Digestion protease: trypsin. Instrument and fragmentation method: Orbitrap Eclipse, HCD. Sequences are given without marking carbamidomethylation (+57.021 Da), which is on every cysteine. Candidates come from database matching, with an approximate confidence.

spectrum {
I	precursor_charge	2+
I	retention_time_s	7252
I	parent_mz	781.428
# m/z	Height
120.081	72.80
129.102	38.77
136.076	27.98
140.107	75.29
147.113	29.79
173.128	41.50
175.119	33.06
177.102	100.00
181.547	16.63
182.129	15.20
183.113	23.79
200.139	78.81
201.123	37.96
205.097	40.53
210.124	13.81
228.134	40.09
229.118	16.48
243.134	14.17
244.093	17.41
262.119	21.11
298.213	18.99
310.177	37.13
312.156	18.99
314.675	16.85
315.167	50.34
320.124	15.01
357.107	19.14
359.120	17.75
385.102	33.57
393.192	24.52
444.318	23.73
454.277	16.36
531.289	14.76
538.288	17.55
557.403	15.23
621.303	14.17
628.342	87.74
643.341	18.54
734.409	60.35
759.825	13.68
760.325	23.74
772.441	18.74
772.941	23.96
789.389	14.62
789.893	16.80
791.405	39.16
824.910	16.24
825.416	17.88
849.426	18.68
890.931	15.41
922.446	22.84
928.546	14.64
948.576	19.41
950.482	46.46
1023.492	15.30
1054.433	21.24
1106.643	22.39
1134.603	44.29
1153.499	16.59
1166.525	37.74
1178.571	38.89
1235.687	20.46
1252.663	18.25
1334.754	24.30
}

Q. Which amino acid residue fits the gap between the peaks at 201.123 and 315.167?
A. Observed 114.044, residue mass 114.043, matched to asparagine (N).

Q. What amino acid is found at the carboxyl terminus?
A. K, that is, lysine.

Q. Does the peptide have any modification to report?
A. Yes. Modification(s): propionylation on K5.

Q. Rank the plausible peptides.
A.
* SLNIK(prop)TDPVDIYK	0.90

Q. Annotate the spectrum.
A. 734.409 -> y(6); 315.167 -> b(3); 950.482 -> y(8); 1134.603 -> y(9); 173.128 -> a(2); 129.102 -> y(1)-H2O; 201.123 -> b(2); 310.177 -> y(2); 147.113 -> y(1); 136.076 -> immonium Y; 183.113 -> b(2)-H2O; 312.156 -> int(DPV); 538.288 -> y(4)

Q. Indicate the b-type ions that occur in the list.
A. b2 and b3.

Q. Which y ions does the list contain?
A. y1, y2, y4, y6, y8 and y9.